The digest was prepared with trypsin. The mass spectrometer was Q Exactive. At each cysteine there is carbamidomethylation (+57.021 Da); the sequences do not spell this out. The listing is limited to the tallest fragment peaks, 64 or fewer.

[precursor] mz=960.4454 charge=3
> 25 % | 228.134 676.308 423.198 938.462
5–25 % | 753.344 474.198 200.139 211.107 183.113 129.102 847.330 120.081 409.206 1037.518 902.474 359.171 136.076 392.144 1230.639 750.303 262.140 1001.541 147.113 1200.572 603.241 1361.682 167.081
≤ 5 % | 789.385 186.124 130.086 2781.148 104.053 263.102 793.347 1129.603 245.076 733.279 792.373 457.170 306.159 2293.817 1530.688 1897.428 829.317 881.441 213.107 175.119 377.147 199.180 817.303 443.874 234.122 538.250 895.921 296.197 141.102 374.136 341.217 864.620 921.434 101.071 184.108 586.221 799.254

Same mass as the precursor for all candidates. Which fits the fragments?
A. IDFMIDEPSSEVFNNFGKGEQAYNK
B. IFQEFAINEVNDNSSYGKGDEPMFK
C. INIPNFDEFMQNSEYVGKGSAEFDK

C: INIPNFDEFMQNSEYVGKGSAEFDK. Count of matched b and y ions: 1 for A, 1 for B and 12 for C.

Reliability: very high
Peak labels:
y1	147.113
y2	262.140
y3	409.206
y4	538.250
y7	753.344
y8	881.441
y9	938.462
y10	1037.518
y11	1200.572
y14	1530.688
b2	228.134
b3	341.217
y1-H2O	129.102
y1-NH3	130.086
y9-NH3	921.434
b2-NH3	211.107
a2	200.139
internal GK	186.124
internal DE	245.076
internal FD	263.102
internal PNF	359.171
internal FDE-H2O	374.136
internal NFD	377.147
internal FDE	392.144
internal PNFD	474.198
internal PNFDE	603.241
internal PNFDEF	750.303
imm(Q)	101.071
imm(M)	104.053
imm(F)	120.081
imm(Y)	136.076
Likely interfering peptide: IIDSMMTQVLLPGSEMR (2+), giving y1 175.119, y2 306.159, y6 676.308, y8 902.474, y9 1001.541, y10 1129.603, y12 1361.682